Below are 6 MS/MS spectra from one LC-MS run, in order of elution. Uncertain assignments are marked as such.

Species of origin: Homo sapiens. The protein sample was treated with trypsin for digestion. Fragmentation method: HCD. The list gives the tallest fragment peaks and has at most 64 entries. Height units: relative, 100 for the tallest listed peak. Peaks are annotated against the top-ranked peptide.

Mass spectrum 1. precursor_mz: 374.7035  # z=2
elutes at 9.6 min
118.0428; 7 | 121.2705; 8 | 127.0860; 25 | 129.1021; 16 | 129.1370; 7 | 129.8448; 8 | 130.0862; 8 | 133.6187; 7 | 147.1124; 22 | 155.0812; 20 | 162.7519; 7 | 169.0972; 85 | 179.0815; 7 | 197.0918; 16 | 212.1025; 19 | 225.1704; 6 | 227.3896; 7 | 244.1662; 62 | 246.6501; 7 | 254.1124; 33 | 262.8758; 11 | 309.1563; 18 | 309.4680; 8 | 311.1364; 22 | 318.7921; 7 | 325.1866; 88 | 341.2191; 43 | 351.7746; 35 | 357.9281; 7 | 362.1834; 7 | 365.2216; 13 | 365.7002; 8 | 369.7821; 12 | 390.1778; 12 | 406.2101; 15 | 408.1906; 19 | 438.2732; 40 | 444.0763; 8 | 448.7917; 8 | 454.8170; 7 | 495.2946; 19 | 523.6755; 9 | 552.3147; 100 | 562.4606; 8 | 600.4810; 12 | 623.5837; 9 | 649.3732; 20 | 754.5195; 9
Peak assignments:
ion	m/z
y1	147.1124
y2	244.1662
y3	341.2191
y4	438.2732
y5	495.2946
y6	552.3147
y7	649.3732
y7^2	325.1866
b2	197.0918
b3	254.1124
b4	311.1364
b5	408.1906
y1-H2O	129.1021
y1-NH3	130.0862
b2-H2O	179.0815
b5-H2O	390.1778
a2	169.0972
prec-H2O^2	365.7002
internal PG-CO	127.0860
internal PG	155.0812
internal PGG	212.1025
internal PGGP	309.1563
internal PGGPP	406.2101
Call: [Acetyl]-GPGGPPPK
Estimated confidence: confident, 99%
Calculated mass: 747.3915 Da; Mass error: +1.2 ppm; Matched intensity: 75%

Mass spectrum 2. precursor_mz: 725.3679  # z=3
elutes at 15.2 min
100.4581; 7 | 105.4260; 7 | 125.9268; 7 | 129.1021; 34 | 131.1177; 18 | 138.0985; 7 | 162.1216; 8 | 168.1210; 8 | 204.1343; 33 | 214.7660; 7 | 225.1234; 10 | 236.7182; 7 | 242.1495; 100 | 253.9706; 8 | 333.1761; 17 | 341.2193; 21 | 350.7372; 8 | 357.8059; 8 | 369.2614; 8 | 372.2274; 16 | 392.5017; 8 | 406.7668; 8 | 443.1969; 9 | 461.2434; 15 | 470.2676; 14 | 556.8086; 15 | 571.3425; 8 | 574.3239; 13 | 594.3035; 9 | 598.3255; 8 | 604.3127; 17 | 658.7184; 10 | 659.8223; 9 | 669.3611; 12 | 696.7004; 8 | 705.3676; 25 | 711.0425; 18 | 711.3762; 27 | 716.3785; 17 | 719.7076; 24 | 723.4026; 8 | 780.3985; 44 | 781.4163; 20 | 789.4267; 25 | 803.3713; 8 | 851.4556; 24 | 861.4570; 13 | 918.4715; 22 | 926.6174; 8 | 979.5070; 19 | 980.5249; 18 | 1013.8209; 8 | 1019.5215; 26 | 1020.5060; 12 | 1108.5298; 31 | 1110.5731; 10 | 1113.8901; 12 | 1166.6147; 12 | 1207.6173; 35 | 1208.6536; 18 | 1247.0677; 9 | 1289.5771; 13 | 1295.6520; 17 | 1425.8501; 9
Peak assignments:
ion	m/z
y2	204.1343
y3	333.1761
y4	461.2434
y5	574.3239
y7	789.4267
y8	918.4715
y9	1019.5215
b5	594.3035
y1-H2O	129.1021
y13-H2O^2	781.4163
b6-NH3	705.3676
b7-NH3	861.4570
Call: KAQEHKREFTESQLQEGK as its M+1 isotope
Estimated confidence: possible, 55%
Also possible: KAQEHKREFTESQ[Deamidated]LQEGK (unlikely, 30%)

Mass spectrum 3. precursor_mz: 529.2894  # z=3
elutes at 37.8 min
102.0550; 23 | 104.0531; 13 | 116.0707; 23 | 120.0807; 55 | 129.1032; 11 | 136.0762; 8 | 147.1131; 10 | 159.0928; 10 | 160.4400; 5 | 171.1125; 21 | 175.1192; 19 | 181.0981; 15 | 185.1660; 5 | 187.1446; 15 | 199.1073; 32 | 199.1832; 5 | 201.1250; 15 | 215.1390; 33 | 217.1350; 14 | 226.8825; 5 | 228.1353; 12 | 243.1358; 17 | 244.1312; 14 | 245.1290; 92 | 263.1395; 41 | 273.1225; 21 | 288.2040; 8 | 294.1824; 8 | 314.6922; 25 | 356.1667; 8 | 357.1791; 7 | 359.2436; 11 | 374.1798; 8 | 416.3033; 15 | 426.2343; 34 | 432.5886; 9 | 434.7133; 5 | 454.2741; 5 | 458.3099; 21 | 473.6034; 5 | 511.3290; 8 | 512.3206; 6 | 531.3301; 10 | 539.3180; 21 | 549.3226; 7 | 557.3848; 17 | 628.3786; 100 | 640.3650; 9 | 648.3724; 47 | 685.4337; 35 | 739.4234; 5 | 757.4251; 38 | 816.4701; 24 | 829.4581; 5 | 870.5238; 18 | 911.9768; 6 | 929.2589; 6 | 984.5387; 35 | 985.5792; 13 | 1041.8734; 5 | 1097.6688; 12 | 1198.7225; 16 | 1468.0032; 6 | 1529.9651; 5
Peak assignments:
ion	m/z
y1	175.1192
y3	416.3033
y4	531.3301
y5	628.3786
y5^2	314.6922
y6	757.4251
y7	870.5238
y8	984.5387
y9^2	549.3226
y11^2	648.3724
b7	829.4581
y6-H2O	739.4234
b2-H2O	273.1225
a1	116.0707
a2	263.1395
internal NIE	357.1791
internal PTIN	426.2343
internal PTINI	539.3180
Imm-E	102.0550
Imm-F	120.0807
Call: [Acetyl]-TFPTINIEPDIKR
Estimated confidence: confident, 99%
Calculated mass: 1584.8512 Da; Mass error: -3.0 ppm; Matched intensity: 47%

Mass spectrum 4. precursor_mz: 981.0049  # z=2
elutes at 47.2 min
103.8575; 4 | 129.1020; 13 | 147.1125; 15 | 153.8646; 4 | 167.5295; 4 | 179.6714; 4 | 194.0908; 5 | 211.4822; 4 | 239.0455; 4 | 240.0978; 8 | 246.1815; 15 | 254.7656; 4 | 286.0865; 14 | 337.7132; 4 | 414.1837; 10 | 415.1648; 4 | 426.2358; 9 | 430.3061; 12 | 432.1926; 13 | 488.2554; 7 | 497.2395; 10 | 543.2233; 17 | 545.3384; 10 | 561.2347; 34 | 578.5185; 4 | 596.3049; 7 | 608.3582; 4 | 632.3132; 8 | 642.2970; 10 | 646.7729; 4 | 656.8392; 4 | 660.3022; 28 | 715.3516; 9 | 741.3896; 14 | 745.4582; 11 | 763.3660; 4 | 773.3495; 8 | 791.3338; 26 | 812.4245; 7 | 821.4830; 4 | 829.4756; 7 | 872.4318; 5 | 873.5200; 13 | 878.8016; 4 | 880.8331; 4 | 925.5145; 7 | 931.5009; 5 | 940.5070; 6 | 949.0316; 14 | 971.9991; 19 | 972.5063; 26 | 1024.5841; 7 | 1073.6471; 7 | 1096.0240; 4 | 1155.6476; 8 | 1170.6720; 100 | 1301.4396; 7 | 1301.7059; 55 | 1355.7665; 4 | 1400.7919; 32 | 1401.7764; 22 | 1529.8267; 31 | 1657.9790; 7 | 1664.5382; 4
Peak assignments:
ion	m/z
y1	147.1125
y2	246.1815
y4	430.3061
y5	545.3384
y7	745.4582
y8	873.5200
y11	1170.6720
y12	1301.7059
y13	1400.7919
y14	1529.8267
y15^2	829.4756
b3	432.1926
b4	561.2347
b5	660.3022
b6	791.3338
y1-H2O	129.1020
b2-CH4SO	240.0978
b2-H2O	286.0865
b3-H2O	414.1837
b3-NH3	415.1648
b4-CH4SO	497.2395
b4-H2O	543.2233
b5-CH4SO	596.3049
b5-H2O	642.2970
prec-H2O^2	971.9991
prec-NH3^2	972.5063
internal PSIQ	426.2358
internal KEVM	488.2554
Call: [Acetyl]-M[Oxidation]NKEVMPSIQSLDALVK
Estimated confidence: confident, 99%
Calculated mass: 1960.0009 Da; Mass error: -2.9 ppm; Matched intensity: 71%

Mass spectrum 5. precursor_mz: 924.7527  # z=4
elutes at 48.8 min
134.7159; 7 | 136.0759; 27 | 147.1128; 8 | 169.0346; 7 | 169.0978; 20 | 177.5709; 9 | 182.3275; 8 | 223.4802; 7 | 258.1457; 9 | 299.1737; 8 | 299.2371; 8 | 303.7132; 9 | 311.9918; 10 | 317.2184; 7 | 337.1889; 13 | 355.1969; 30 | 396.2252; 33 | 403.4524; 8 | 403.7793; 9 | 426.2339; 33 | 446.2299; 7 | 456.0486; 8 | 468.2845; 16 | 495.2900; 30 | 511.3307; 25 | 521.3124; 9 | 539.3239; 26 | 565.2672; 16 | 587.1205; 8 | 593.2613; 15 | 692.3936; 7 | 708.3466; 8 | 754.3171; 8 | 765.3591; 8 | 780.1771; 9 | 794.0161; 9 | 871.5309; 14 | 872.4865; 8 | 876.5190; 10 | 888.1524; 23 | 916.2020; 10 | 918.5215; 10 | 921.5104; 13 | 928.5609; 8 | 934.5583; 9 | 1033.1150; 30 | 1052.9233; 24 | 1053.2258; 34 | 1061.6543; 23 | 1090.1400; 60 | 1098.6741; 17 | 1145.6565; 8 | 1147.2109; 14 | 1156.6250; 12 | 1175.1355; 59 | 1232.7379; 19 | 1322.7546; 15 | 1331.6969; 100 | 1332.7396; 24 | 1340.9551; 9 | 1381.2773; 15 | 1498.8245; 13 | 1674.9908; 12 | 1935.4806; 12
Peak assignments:
ion	m/z
y1	147.1128
y3	317.2184
y8	872.4865
y12^2	692.3936
y21^2	1175.1355
y24^2	1331.6969
b2	169.0978
b4	355.1969
b5	426.2339
b6	539.3239
b23^2	1156.6250
b4-H2O	337.1889
b6-H2O	521.3124
internal SVA	258.1457
internal VAQ	299.1737
internal PVAQ	396.2252
internal PSVAL	468.2845
internal PVAQV	495.2900
Call: APSVALPVAQVPTDPGHFSVLLDVKHFSPEEIAVK as its M+1 isotope
Estimated confidence: probable, 90%
Calculated mass: 3693.9770 Da; Matched intensity: 39%

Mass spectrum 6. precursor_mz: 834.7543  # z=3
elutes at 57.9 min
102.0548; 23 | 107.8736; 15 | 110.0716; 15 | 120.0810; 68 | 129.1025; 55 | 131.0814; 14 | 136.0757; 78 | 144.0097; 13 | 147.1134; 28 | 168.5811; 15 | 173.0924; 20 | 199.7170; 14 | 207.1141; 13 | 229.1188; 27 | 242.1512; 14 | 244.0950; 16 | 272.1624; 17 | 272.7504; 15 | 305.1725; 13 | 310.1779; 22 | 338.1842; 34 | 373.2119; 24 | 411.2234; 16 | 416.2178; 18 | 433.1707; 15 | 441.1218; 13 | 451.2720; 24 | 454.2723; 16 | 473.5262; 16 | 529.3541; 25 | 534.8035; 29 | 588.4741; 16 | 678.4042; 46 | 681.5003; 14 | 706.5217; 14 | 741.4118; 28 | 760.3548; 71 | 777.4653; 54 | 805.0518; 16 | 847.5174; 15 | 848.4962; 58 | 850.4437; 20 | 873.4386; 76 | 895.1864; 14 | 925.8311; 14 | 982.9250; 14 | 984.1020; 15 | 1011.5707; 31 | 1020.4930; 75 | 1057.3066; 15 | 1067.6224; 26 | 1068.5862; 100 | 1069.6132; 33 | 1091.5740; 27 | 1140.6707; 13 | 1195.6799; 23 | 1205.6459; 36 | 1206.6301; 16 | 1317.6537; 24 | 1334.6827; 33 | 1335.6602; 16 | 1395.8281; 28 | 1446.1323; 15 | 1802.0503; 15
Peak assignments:
ion	m/z
y1	147.1134
y2	310.1779
y3	411.2234
y6	760.3548
y7	873.4386
y8	1020.4930
b3	338.1842
b4	451.2720
b6	678.4042
b7	777.4653
b8	848.4962
b9	1011.5707
b10	1068.5862
b10^2	534.8035
y1-H2O	129.1025
internal VE	229.1188
Imm-E	102.0548
Imm-H	110.0716
Imm-F	120.0810
Imm-Y	136.0757
Call: VTHILNVAYGVEN[Deamidated]AFLSDFTYK
Estimated confidence: probable, 95%
Also possible: VTHILNVAYGVENAFLSDFTYK as its M+1 isotope (unlikely, 5%)
A deamidated peptide is hard to tell from a heavier isotope of the unmodified one.
Calculated mass: 2501.2478 Da; Mass error: -2.7 ppm; Matched intensity: 54%